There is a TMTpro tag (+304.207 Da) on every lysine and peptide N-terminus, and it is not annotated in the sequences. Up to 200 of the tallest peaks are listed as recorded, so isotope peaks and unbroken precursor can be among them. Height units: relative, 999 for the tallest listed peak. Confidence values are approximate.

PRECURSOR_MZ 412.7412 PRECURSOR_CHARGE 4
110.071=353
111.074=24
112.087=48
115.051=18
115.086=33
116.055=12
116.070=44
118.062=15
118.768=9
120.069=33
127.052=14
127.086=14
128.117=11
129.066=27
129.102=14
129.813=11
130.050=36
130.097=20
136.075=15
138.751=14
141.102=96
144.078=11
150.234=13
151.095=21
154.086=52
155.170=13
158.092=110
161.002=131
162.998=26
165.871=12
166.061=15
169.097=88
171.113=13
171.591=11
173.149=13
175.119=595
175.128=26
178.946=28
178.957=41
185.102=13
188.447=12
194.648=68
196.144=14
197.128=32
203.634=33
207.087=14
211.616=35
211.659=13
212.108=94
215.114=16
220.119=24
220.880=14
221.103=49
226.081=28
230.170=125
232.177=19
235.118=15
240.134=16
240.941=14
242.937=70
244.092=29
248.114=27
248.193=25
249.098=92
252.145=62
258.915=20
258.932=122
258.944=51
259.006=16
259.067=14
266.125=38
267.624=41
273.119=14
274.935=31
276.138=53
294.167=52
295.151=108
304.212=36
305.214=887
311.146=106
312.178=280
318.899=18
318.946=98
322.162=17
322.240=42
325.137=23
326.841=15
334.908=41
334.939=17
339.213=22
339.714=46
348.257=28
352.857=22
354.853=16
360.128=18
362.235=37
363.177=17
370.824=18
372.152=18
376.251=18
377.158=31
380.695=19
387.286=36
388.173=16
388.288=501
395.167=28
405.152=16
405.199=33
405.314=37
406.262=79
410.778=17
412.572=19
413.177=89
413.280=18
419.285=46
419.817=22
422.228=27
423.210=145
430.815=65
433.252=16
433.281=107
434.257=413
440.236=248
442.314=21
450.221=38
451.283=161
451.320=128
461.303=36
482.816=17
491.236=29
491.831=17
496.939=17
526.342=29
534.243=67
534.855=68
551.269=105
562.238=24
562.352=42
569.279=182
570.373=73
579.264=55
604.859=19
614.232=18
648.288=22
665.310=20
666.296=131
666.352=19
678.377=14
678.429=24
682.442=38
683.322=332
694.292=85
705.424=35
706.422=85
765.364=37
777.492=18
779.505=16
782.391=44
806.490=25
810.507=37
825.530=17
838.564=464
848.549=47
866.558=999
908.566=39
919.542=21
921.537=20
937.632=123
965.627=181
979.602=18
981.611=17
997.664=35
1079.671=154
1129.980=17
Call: EKVNEQHR, probability 0.99
Calculated mass: 1646.9349 Da; Precursor mass error: +0.5 ppm; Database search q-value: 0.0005; Protein: Insulin-like growth factor-binding protein 2 (Igfbp2, P47877); Residues: 174-181; Observed mass: 1646.936 Da; Order not fixed by the main ion series: none
Peaks accounted for:
110.071  imm(H)
111.074  imm(H) isotope
112.087  imm(R-NH3)
158.092  y1-NH3
175.119  y1
212.108  y3-NH3++
226.081  int NE-H2O
244.092  int NE
266.125  int QH
276.138  y4-H2O++
294.167  y2-H2O
295.151  y2-NH3
305.214  intact tag
312.178  y2
372.152  int NEQ
377.158  int EQH-H2O
395.167  int EQH
406.262  a1
422.228  y3-H2O
423.210  y3-NH3
434.257  b1
440.236  y3
551.269  y4-H2O
569.279  y4
604.859  b5++
665.310  y5-H2O
666.296  y5-NH3
683.322  y5
765.364  y6-NH3
782.391  y6
838.564  a2
848.549  b2-H2O
866.558  b2
937.632  a3
965.627  b3
1079.671  b4

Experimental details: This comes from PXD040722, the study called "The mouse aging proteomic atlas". The sample is from Mus musculus. Recorded for this sample: strain: C57BL/6J; genotype: wild type; mixed in run: ages 6, 15, 24 and 30 months. Digested with trypsin. MS instrument: Orbitrap Fusion Lumos.